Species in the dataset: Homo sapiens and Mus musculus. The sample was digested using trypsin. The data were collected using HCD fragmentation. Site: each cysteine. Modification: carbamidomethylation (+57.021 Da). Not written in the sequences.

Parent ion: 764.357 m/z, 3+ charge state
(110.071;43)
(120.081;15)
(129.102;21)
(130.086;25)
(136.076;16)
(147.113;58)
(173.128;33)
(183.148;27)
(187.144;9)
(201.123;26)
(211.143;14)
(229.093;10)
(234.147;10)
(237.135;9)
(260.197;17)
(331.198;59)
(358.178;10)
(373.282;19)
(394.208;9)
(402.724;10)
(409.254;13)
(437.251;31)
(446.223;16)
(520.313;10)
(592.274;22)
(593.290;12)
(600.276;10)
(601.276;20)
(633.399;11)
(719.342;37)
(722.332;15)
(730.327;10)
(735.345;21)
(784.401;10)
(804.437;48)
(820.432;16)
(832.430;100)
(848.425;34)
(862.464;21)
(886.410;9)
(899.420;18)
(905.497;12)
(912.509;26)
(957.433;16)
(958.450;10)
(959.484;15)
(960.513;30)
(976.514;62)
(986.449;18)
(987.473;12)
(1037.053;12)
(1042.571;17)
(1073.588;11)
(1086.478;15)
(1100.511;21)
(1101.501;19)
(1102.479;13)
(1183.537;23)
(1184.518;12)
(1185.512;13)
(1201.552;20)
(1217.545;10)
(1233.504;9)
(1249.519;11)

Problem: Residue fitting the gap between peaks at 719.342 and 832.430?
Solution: The gap equals 113.088 and corresponds to leucine or isoleucine (L/I), which has a residue mass of 113.084.

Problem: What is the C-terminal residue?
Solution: Lysine, i.e. K.

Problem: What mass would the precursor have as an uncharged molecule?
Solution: A neutral mass of 2290.049 Da follows from (m/z − 1.00728) × 3.

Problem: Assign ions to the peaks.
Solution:
y1 +K	147.11
y2 +S	234.15
y3 +P	331.20
y4 +D	446.22
y5 +F	593.29
y8 +SNY	957.43
y9 +E	1086.48
y10 +M[Dioxidation]	1249.52
y12^2+ +PI	730.33
y17^2+	986.45
b6	719.34
b7 +L	832.43
b9 +PI	1042.57
y1-18	129.10
y1-17	130.09
a7	804.44
F immonium	120.08
Y immonium	136.08

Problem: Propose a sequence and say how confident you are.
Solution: {"YREVNGLPIM[Dioxidation]ESNYFDPSK": "90%"}

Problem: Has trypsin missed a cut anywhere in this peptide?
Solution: n = 1; after R2.

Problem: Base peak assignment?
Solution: m/z 832.430 is due to b7, that is, the first 7 residues (YREVNGL), charge 1+.